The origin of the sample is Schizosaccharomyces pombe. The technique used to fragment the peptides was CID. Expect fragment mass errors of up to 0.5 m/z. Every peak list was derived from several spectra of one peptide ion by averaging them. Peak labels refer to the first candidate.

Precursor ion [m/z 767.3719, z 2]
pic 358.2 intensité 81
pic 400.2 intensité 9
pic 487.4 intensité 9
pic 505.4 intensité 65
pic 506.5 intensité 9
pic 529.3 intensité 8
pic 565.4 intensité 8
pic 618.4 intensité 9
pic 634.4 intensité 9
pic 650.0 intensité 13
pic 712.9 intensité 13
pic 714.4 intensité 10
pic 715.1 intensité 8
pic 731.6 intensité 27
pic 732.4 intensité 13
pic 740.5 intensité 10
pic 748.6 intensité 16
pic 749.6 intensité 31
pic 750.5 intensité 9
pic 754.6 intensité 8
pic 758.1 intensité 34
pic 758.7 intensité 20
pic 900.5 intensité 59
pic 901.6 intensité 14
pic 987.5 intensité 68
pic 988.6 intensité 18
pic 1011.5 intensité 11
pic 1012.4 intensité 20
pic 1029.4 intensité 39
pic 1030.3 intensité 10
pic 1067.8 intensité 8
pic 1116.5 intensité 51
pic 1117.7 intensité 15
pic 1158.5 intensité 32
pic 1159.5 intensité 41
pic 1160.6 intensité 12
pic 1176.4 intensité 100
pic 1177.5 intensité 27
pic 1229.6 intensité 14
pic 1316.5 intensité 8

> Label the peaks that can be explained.
358.2,y3
505.4,y4
618.4,y5
732.4,y6
900.5,y8
987.5,y9
1116.5,y10
1229.6,y11
634.4,b6
1029.4,b10
1176.4,b11
714.4,y6-18
650.0,y12-18^2+
400.2,b4-18
529.3,b5-18
1011.5,b10-18
1012.4,b10-17
1158.5,b11-18
1159.5,b11-17
758.1,p-18^2+
506.5,y4 isotope
901.6,y8 isotope
988.6,y9 isotope
1030.3,b10 isotope
1117.7,y10 isotope
1160.6,b11-17 isotope
1177.5,b11 isotope

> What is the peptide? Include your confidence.
GC[Carbamidomethyl]SIESPANLFPNK (0.99)

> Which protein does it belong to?
Nucleoporin pom152 (pom152, O94385), residues 435 to 448.

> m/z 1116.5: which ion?
m/z 1116.5, ion y10, the last 10 residues (ESPANLFPNK), charge 1+.

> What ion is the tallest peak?
m/z 1176.4: b11, the first 11 residues (GCSIESPANLF), charge 1+.